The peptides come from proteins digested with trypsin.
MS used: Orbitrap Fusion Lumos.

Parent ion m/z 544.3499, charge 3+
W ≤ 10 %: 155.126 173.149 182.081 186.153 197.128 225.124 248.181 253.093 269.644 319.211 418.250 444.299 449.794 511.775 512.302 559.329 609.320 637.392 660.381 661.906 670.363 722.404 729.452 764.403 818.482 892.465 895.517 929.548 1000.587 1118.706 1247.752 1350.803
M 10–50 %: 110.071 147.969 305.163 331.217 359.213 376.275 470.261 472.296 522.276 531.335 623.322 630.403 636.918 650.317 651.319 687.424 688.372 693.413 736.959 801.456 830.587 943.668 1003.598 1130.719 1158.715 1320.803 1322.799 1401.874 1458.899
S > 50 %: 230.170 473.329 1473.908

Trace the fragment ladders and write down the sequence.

The 3+ precursor ion, m/z 544.3499, has neutral mass 1630.028 Da.

With water plus a proton (19.018) as the starting point, the y ladder from the C-terminus reads:
y1 376.275: +357.257 = K(+229.16)
y2 473.329: +97.054 = P
y3 830.587: +357.258 = K(+229.16)
y4 943.668: +113.081 = L/I
Step from the last y ion to MH+: 687.37 = a gap, not read here

b series (read from the N-terminus; start 1.007, a proton):
b1 359.213: +358.206 = E with the terminal +229.16
b2 472.296: +113.083 = L/I
b3 559.329: +87.033 = S
b4 688.372: +129.043 = E
b5 801.456: +113.084 = L/I
b6 1158.715: +357.259 = K(+229.16)
Step from the last b ion to MH+ less water: 454.31 = a gap that fits K(+229.16) + P (order open)

Spectrum assigned to [TMT6plex]-ELSELK[TMT6plex]PK[TMT6plex] (calc. 1630.027 Da). These steps cannot tell L from I.

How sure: firm, 99%
Labelled peaks:
376.275  y1
473.329  y2
830.587  y3
943.668  y4
636.918  y7++
359.213  b1
472.296  b2
559.329  b3
688.372  b4
801.456  b5
1158.715  b6
670.363  b4-H2O
331.217  a1
444.299  a2
531.335  a3
660.381  a4
1130.719  a6
687.424  internal-SELK[TMT6plex]
230.170  intact tag